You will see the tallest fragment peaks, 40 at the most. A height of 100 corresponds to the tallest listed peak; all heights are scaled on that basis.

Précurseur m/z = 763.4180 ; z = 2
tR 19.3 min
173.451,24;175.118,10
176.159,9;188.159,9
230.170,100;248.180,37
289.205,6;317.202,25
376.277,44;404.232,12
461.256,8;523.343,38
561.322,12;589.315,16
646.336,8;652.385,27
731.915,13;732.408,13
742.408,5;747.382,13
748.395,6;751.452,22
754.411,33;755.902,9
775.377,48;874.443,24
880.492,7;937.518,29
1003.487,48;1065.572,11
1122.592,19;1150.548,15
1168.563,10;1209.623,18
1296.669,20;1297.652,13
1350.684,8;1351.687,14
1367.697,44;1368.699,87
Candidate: [TMT6plex]-SSGQGEVEFK[TMT6plex] [0.99]
Elemental formula: C61[13C]8H110N14[15N]2O22
Calculated mass: 1524.8190 Da
Error: +1.6 ppm
Share of listed intensity explained: 64%
Backbone bonds with an ion: 9 of 9
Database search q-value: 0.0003
Stretches of unproven order: none
Peak identities: 230.170 (tag ion), 289.205 (a1), 317.202 (b1), 376.277 (y1), 404.232 (b2), 461.256 (b3), 523.343 (y2), 561.322 (a4), 589.315 (b4), 646.336 (b5), 652.385 (y3), 747.382 (a6), 751.452 (y4), 754.411 (parent-H2O(2+)), 775.377 (b6), 874.443 (b7), 880.492 (y5), 937.518 (y6), 1003.487 (b8), 1065.572 (y7), 1122.592 (y8), 1150.548 (b9), 1209.623 (y9)

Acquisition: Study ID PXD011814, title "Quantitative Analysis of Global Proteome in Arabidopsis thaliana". Taxonomy: Arabidopsis thaliana. Sample details: material: seedling. Proteins were digested with trypsin. The mass spectrometer used was Q Exactive, with HCD as the fragmentation method.